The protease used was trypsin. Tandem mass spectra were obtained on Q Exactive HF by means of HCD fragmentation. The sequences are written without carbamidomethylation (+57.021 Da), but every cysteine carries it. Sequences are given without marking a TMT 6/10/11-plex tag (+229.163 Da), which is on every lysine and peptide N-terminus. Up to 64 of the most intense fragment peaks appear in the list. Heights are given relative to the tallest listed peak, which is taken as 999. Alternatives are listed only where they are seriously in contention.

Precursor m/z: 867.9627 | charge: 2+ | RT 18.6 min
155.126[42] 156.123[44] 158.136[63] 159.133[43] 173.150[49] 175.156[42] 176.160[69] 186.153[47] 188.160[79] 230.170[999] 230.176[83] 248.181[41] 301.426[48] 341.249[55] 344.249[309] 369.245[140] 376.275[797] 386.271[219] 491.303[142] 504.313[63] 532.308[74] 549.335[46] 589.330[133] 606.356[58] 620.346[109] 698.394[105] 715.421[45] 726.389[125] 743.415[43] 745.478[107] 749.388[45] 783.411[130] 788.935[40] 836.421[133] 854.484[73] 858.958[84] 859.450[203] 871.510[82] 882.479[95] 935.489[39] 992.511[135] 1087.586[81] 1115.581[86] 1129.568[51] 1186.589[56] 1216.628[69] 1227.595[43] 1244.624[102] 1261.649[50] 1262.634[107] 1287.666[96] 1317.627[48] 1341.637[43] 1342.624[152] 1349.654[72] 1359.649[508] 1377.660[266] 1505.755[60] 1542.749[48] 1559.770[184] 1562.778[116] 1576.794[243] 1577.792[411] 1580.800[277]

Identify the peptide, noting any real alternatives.
RYGHGVSEEDK - firm, 99%

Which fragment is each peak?
230.170,whole tag
376.275,y1
386.271,b1
491.303,y2
532.308,b2-NH3
549.335,b2
589.330,b3-NH3
606.356,b3
620.346,y3
715.421,a4
726.389,b4-NH3
743.415,b4
749.388,y4
783.411,b5-NH3
836.421,y5
858.958,p-H2O^2
859.450,p-NH3^2
882.479,b6-NH3
935.489,y6
992.511,y7
1087.586,a8
1115.581,b8
1129.568,y8
1186.589,y9
1216.628,a9
1227.595,b9-NH3
1244.624,b9
1341.637,b10-H2O
1342.624,b10-NH3
1349.654,y10
1359.649,b10

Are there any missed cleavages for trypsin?
Yes; the enzyme missed 1, after R1.